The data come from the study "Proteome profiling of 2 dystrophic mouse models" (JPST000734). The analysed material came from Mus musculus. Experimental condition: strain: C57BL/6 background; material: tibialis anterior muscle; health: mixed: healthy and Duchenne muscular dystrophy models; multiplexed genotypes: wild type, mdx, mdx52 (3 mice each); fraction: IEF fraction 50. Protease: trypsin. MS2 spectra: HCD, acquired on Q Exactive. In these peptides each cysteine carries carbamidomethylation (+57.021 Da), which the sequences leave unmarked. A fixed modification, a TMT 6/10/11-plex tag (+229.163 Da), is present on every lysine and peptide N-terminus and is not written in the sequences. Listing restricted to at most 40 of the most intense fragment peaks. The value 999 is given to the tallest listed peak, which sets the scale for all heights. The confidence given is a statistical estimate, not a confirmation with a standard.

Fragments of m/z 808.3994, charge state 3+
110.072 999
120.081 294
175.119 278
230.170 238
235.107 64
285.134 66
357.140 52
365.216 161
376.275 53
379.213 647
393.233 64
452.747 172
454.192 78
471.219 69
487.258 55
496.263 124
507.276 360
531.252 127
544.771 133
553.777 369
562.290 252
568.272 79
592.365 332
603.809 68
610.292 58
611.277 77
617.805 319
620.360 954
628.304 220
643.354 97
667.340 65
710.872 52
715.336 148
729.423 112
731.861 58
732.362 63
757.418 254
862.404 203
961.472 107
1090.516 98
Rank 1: YGGLHFSDQVEVFSPPGSDR 99%
Elemental formula: C106[13C]4H160N27[15N]O34 | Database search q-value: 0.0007 | Measured neutral mass: 2422.176 Da | Order not fixed by the main ion series: P16-D19
Peak annotations:
imm H 110.07
imm F 120.08
y1 175.12
tag ion 230.17
int(FS) 235.11
int(HF) 285.13
int(PGSD) 357.14
b5++ 379.21
b1 393.23
b6++ 452.75
int(PPGSD) 454.19
b7-H2O++ 487.26
b7++ 496.26
b3 507.28
y5 531.25
b8-H2O++ 544.77
b8++ 553.78
a4 592.37
y6-H2O 610.29
y6-NH3 611.28
b9++ 617.81
b4 620.36
y6 628.30
b10++ 667.34
y7 715.34
a5 729.42
b11++ 731.86
b11++ isotope 732.36
b5 757.42
y8 862.40
y9 961.47
y10 1090.52